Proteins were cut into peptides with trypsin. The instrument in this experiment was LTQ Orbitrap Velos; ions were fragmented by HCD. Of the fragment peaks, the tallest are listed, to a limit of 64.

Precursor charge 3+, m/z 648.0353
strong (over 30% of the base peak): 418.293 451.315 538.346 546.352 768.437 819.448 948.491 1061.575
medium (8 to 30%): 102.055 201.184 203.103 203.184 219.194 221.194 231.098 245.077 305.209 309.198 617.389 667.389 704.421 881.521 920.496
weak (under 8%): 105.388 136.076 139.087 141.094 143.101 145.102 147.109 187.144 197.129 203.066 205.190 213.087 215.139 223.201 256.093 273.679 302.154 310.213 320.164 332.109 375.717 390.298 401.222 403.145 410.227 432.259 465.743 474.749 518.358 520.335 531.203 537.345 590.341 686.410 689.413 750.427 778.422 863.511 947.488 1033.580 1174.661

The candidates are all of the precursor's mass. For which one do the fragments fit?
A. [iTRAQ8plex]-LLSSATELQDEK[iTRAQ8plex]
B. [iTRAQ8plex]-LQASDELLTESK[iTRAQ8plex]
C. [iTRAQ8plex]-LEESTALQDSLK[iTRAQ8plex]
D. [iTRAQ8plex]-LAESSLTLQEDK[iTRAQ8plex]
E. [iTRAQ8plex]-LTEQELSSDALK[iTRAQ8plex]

Select B ([iTRAQ8plex]-LQASDELLTESK[iTRAQ8plex]). Matches among the b and y ions: 2 for A, 13 for B, 3 for C, 2 for D and 2 for E.

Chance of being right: 99%
Ion assignments: {"imm E": 102.055, "internal LT-CO": 187.144, "internal LT-H2O": 197.129, "internal SD": 203.066, "internal TE-CO": 203.103, "internal TE-H2O": 213.087, "internal LT": 215.139, "internal TE": 231.098, "internal DE": 245.077, "intact tag": 305.209, "internal SDE": 332.109, "y4-H2O++": 375.717, "a1": 390.298, "internal ASDE": 403.145, "b1": 418.293, "y5-H2O++": 432.259, "y1": 451.315, "a2": 518.358, "y2-H2O": 520.335, "y2": 538.346, "b2": 546.352, "b3": 617.389, "y3": 667.389, "b4-H2O": 686.410, "b4": 704.421, "y4-H2O": 750.427, "y4": 768.437, "b5": 819.448, "y5-H2O": 863.511, "y5": 881.521, "a6": 920.496, "b6": 948.491, "a7": 1033.580, "b7": 1061.575, "b8": 1174.661}